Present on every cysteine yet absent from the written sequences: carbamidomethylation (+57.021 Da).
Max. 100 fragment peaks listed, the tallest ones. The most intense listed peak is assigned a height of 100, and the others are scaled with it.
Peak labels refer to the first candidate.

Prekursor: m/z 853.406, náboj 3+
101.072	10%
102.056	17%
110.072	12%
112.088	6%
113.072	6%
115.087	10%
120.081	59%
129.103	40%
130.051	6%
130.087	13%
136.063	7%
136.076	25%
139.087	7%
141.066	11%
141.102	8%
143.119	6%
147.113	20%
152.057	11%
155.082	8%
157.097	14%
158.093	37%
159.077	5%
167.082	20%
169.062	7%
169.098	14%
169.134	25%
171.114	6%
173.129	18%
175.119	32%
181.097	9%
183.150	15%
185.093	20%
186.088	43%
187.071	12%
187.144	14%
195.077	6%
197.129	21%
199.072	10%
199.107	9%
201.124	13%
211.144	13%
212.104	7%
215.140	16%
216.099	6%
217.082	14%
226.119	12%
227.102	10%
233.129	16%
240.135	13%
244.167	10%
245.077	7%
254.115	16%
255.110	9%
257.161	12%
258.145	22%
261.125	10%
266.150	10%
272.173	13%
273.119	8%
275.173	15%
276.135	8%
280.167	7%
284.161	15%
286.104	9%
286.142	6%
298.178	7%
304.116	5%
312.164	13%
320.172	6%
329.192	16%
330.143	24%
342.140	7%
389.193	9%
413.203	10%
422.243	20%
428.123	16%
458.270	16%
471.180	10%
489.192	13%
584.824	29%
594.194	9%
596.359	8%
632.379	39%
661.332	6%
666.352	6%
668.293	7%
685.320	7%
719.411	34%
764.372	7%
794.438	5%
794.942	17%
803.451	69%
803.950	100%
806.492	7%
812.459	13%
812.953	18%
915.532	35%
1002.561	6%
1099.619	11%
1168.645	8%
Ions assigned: 147.113 y1 +K; 275.173 y2 +Q; 422.243 y3 +F; 632.379 y5 +PL; 719.411 y6 +S; 915.532 y8 +PV; 458.270 y8^2; 1002.561 y9 +S; 1099.619 y10 +P; 186.088 b2 +NA; 273.119 b3 +S; 489.192 b5 +SE; 129.103 y1-18; 130.087 y1-17; 257.161 y2-18; 258.145 y2-17; 1168.645 y11-98; 584.824 y11-98^2; 666.352 y12-98^2; 169.062 b2-17; 255.110 b3-18; 342.140 b4-18; 471.180 b5-18; 685.320 b7-18; 158.093 a2; 266.150 int(SPV-18); 280.167 int(SPL-18); 284.161 int(SPV); 286.104 int(SSE-18); 298.178 int(SPL); 304.116 int(SSE); 428.123 int(PYS(ph)); 101.072 immonium Q; 102.056 immonium E; 120.081 immonium F; 136.076 immonium Y
Peptide: NASSEITLSEPYS(ph)PSPVSPLFQK
How sure: 95%
PTMs: phosphorylation on S13 | Chemical formula: C111H173N26O41P | Intensity explained: 42% | Measured neutral mass: 2557.196 Da | Order not shown by the fragments: N1-A2, S4-E5, I6-S13, P16-V17, P19-L20

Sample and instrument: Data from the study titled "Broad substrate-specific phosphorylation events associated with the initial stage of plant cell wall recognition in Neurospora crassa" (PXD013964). Source species: Neurospora crassa. These spectra were measured on Q Exactive.